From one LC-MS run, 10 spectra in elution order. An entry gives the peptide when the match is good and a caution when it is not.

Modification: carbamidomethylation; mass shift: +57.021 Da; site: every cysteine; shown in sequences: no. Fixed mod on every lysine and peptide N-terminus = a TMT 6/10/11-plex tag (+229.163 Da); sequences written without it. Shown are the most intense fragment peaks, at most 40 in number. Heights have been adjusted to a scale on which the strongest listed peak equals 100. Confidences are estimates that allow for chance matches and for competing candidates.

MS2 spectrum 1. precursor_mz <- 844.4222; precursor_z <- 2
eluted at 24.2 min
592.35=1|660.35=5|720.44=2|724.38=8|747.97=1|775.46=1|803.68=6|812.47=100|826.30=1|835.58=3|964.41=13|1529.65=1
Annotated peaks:
724.38 → y5
592.35 → b3 +NTF
720.44 → b4 +Q
964.41 → b6 +ED
835.58 → prec-H2O²⁺
Match: NTFQEDGSGM(ox)K
Estimated confidence: 0.90
Chemical formula: C65[13C]8H116N16[15N]2O25S | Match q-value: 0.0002 | From protein: Protein Smaug homolog 2 (SAMD4B, Q5PRF9) | Residues the ladder does not order: N1-F3, E5-D6, G7-K11

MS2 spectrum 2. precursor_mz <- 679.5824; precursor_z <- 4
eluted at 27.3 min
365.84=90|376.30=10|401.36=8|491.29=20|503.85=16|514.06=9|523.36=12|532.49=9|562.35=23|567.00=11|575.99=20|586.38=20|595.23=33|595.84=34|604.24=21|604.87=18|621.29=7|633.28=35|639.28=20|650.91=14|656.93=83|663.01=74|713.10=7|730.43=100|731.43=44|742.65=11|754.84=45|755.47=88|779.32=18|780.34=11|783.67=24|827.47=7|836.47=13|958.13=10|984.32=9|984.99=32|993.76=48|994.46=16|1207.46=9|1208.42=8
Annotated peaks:
376.30 → y1 +K
491.29 → y2 +D
562.35 → y3 +A
633.28 → y4 +A
730.43 → y5 +P
365.84 → y5²⁺
401.36 → y6²⁺ +A
514.06 → y9²⁺ +PGA
754.84 → y15²⁺
783.67 → y16²⁺ +G
621.29 → b4
503.85 → b9²⁺
532.49 → b10²⁺ +G
575.99 → b11²⁺ +S
1207.46 → b12 +G
958.13 → b21²⁺
993.76 → b22²⁺ +A
836.47 → b18-H2O²⁺
604.24 → b12²⁺ or b4-NH3
731.43 → y5 13C
1208.42 → b12 13C
Match: SCSGPGSGSGSGPGPSSGPGAAPAADK
Estimated confidence: 0.90
Chemical formula: C105[13C]8H181N31[15N]2O42S | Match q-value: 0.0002 | From protein: Ankyrin repeat- and BTB/POZ domain-containing protein 3 (ABTB3, A6QL63) | Residues the ladder does not order: S1-G4, P5-S9, P13-G18, P19-A21

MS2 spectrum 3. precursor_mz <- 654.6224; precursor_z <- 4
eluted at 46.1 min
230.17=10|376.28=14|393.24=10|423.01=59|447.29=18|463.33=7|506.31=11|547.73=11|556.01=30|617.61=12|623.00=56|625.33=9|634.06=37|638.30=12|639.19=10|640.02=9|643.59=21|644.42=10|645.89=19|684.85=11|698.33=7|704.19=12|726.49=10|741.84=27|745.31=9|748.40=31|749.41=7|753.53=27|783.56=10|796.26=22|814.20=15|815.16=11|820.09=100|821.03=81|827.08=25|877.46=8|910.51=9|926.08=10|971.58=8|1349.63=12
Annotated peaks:
376.28 → y1 +K
447.29 → y2 +A
556.01 → y8²⁺
634.06 → y9²⁺ +R
423.01 → y9³⁺
704.19 → y17³⁺
393.24 → b1 +Y
506.31 → b2 +I
748.40 → b4 +QN
1349.63 → b10
753.53 → b11²⁺ +R
749.41 → b4 13C
Match: YIQNPTSNSDRPVTRPLAK
Estimated confidence: 0.90
Chemical formula: C109[13C]8H193N31[15N]2O34 | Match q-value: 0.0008 | From protein: Shugoshin 1 (SGO1, Q5FBB7) | Residues the ladder does not order: Q3-N4, P5-D10, P12-L17

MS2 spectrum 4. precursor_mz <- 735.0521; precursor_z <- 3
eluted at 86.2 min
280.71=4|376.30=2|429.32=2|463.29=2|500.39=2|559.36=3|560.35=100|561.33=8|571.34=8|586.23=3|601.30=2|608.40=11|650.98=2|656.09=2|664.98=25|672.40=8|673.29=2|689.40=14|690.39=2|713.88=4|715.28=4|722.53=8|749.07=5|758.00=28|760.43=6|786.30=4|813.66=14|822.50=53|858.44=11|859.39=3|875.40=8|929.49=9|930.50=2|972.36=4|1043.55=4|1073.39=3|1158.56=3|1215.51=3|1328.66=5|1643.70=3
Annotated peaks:
376.30 → y1 +K
463.29 → y2 +S
560.35 → y3 +P
280.71 → y3²⁺
689.40 → y4 +E
760.43 → y5 +A
875.40 → y6 +D
429.32 → b2 +AQ
500.39 → b3 +A
571.34 → b4 +A
672.40 → b5 +T
858.44 → b6 +W
929.49 → b7 +A
1043.55 → b8 +N
1158.56 → b9 +D
1215.51 → b10 +G
608.40 → b10²⁺
1328.66 → b11 +L
664.98 → b11²⁺
722.53 → b12²⁺ +D
758.00 → b13²⁺ +A
1643.70 → b14 +E
822.50 → b14²⁺
749.07 → b13-H2O²⁺
813.66 → b14-H2O²⁺
561.33 → y3 13C
673.29 → b5 13C
690.39 → y4 13C
859.39 → b6 13C
930.50 → b7 13C
Match: AQAATWANDGLDAEPSK
Estimated confidence: 0.99
Chemical formula: C90[13C]8H153N23[15N]2O32 | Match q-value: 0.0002 | From protein: Probable RNA-binding protein 19 (RBM19, Q9Y4C8) | Residues the ladder does not order: A1-Q2

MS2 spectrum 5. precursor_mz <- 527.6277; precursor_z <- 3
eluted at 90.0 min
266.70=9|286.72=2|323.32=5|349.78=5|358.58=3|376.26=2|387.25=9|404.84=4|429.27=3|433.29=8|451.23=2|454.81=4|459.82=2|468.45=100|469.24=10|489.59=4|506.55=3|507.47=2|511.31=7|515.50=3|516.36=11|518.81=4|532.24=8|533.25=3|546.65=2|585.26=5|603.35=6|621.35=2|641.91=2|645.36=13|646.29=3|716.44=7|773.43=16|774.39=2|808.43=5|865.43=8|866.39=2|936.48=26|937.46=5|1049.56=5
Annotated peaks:
532.24 → y4
266.70 → y4²⁺
645.36 → y5 +I
323.32 → y5²⁺
808.43 → y6 +Y
404.84 → y6²⁺
865.43 → y7 +G
433.29 → y7²⁺
429.27 → b2 +AQ
603.35 → b4 +SS
716.44 → b5 +L
773.43 → b6 +G
387.25 → b6²⁺
936.48 → b7 +Y
468.45 → b7²⁺
1049.56 → b8 +I
585.26 → b4-H2O
621.35 → b10-H2O²⁺
516.36 → b3 or b8-H2O²⁺
646.29 → y5 13C
774.39 → b6 13C
866.39 → y7 13C
937.46 → b7 13C
Match: AQSSLGYIPLM(ox)R
Estimated confidence: 0.99
Chemical formula: C67[13C]4H118N17[15N]O20S | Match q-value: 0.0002 | From protein: Serine/threonine-protein kinase D2 (PRKD2, Q9BZL6) | Residues the ladder does not order: A1-Q2, P9-R12

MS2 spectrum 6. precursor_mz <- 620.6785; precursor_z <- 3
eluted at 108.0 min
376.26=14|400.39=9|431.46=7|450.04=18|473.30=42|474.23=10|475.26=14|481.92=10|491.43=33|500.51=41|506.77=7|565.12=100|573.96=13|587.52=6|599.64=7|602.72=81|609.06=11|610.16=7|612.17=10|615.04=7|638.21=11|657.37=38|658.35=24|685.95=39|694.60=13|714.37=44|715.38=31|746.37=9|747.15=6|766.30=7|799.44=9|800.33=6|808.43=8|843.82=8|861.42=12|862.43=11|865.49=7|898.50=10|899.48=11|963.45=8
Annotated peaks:
473.30 → y4
714.37 → y7 +GPS
861.42 → y8 +F
431.46 → y8²⁺
481.92 → y9²⁺ +T
799.44 → b6
400.39 → b6²⁺
898.50 → b7 +V
500.51 → b8²⁺ +T
573.96 → b9²⁺ +F
694.60 → b12²⁺ +GPS
808.43 → b14²⁺ +QV
843.82 → b15²⁺ +A
491.43 → b8-H2O²⁺
602.72 → y12²⁺ or b10²⁺
657.37 → y6 or b4
474.23 → y4 13C
800.33 → b6 13C
Match: AQLDAAVTFGPSQVAR
Estimated confidence: 0.90
Chemical formula: C79[13C]4H135N22[15N]O25 | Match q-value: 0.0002 | From protein: Arylsulfatase A (ARSA, P15289) | Residues the ladder does not order: A1-A6, G10-S12, Q13-V14

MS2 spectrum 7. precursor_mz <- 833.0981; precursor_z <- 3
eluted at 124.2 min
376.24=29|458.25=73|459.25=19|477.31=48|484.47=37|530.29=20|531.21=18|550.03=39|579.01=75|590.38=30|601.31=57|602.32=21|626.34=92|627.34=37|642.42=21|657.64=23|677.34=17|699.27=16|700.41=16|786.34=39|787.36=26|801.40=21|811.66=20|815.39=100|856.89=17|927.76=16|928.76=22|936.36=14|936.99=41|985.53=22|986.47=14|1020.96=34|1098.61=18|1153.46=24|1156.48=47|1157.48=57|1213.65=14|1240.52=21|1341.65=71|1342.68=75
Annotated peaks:
458.25 → y4
626.34 → y6 +PA
786.34 → y7 +C
1156.48 → y10 +PCL
579.01 → y10²⁺
530.29 → b4
601.31 → b5 +A
985.53 → b9
1098.61 → b10 +L
1213.65 → b11 +D
1341.65 → b12 +Q
936.36 → b16²⁺
1020.96 → b18²⁺ +PA
856.89 → y15²⁺ or b15²⁺
459.25 → y4 13C
602.32 → b5 13C
627.34 → y6 13C
787.36 → y7 13C
986.47 → b9 13C
Match: AAASAPSSLLDQPCLCPAPSVR
Estimated confidence: 0.90
Chemical formula: C103[13C]4H178N29[15N]O34S2 | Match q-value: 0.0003 | From protein: Polyamine deacetylase HDAC10 (HDAC10, Q969S8) | Residues the ladder does not order: A1-S4, P6-L9, P13-L15, P17-A18, P19-R22

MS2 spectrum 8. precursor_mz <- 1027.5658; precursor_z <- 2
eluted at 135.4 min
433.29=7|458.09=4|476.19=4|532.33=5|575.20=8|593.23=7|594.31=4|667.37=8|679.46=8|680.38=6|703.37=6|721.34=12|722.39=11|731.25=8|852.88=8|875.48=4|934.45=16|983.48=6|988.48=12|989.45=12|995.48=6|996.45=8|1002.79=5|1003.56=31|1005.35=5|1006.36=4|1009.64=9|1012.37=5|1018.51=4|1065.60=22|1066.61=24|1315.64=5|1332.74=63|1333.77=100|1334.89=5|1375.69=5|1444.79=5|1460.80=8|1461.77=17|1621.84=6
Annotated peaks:
1066.61 → y8
988.48 → b7
532.33 → y3-H2O
1018.51 → prec-H2O²⁺
Match: GALFQEISSNDISSK
Estimated confidence: 0.60
Other contenders: none of these (confidence 0.40)

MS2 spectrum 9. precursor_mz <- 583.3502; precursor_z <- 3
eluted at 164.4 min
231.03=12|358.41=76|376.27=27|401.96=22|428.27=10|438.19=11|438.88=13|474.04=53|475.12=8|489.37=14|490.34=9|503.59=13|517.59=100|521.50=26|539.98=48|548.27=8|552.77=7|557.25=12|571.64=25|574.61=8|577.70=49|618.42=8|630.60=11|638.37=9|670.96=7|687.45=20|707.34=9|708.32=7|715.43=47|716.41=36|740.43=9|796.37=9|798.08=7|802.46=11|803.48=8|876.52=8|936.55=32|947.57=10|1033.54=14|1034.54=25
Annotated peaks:
376.27 → y1 +K
489.37 → y2 +L
715.43 → y4 +PE
358.41 → y4²⁺
802.46 → y5 +S
401.96 → y5²⁺
438.19 → b7²⁺
474.04 → b8²⁺ +A
1033.54 → b9 +S
517.59 → b9²⁺
630.60 → b11²⁺ +PE
428.27 → y6-H2O²⁺
577.70 → prec-H2O³⁺
Match: LGLFSGAASPELK
Estimated confidence: 0.90
Chemical formula: C75[13C]8H136N16[15N]2O22 | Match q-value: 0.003 | From protein: Zinc finger and BTB domain-containing protein 39 (ZBTB39, O15060) | Residues the ladder does not order: L1-A7, P10-E11

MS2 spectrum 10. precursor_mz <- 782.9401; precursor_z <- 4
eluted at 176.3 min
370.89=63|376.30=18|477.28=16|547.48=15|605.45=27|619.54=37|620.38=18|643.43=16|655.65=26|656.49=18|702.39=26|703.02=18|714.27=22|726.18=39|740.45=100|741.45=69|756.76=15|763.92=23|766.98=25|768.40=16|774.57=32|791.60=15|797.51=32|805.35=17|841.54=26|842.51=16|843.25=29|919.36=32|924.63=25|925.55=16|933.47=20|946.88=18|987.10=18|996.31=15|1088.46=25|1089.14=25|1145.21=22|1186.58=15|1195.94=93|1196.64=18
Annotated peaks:
376.30 → y1 +K
643.43 → y4 +PAV
740.45 → y5 +P
370.89 → y5²⁺
841.54 → y6 +T
946.88 → y17²⁺
547.48 → b9²⁺
619.54 → b11²⁺ +GS
996.31 → b19²⁺
1088.46 → b21²⁺ +LA
987.10 → b19-H2O²⁺
842.51 → y6 13C
Match: HIELGVTGGGSPENGDGALLAITPPAVK
Estimated confidence: 0.90
Chemical formula: C133[13C]8H232N34[15N]2O43 | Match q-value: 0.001 | From protein: Helicase SRCAP (SRCAP, Q6ZRS2) | Residues the ladder does not order: H1-G9, G10-S11, P12-L19, L20-A21, P25-V27

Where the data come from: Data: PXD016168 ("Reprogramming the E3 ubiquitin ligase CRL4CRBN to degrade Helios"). In terms of species, the sample is from Homo sapiens. Sample details: run type: fraction series; strain: Jurkat; material: cells; health: T-cell acute lymphoblastic leukemia cell line; time: 4 hours; tmt channels: vehicle (DMSO) x3, ALV1 1 µM, ALV2 1 µM; fraction: 5. The enzyme used for digestion was trypsin. Note that the data were acquired on Orbitrap Fusion Lumos with CID fragmentation. The fragment scans are low resolution (about ±0.5 m/z).